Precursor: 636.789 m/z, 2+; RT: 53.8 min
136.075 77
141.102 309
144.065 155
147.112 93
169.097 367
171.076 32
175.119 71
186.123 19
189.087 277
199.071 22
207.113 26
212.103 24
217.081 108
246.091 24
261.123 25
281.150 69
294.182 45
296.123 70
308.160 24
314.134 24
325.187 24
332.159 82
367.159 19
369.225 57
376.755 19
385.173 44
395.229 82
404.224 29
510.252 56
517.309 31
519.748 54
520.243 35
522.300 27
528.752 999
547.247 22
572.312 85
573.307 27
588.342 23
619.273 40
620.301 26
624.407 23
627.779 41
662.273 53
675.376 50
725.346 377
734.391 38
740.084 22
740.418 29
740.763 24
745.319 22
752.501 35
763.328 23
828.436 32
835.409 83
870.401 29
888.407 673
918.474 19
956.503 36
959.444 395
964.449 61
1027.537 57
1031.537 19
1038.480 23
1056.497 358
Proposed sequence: DTPAYSQDTFK - 99%
Elemental formula: C56H81N13O21
Theoretical neutral mass: 1271.5670 Da
Backbone bonds with an ion: 8 of 10
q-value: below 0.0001
From protein: Dolichyl-diphosphooligosaccharide--protein glycosyltransferase subunit 1 (Rpn1, G3HID0)
Organism: Cricetulus griseus
Order not fixed by the main ion series: D1-T2, S6-Q7
Ion assignments: y9 2+ at 528.752, y7 at 888.407, y8 at 959.444, y6 at 725.346, int. PA at 169.097, y9 at 1056.497, int. PA-CO at 141.102, a2 at 189.087, b2 at 217.081, y1 at 147.112, y3 at 395.229, int. PAY at 332.159, Imm-Y at 136.075, b3-H2O at 296.123, y4 at 510.252, y9-H2O 2+ at 519.748, int. PAYSQD at 662.273, y2 at 294.182, b4 at 385.173, parent-H2O 2+ at 627.779, y9-NH3 2+ at 520.243, y7-H2O at 870.401, y5-H2O at 620.301, b3 at 314.134, b7 at 763.328, y9-H2O at 1038.480, int. PAYSQ at 547.247, b7-H2O at 745.319, b2-H2O at 199.071, b4-H2O at 367.159

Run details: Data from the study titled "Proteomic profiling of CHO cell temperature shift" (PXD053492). This sample is of Cricetulus griseus origin. Conditions of this sample: strain: CHO-K1 (monoclonal antibody producing); material: cells; medium: SFM-II; treatment: 37 °C (no shift). The proteins had been digested by trypsin. Acquired on Orbitrap Eclipse with HCD.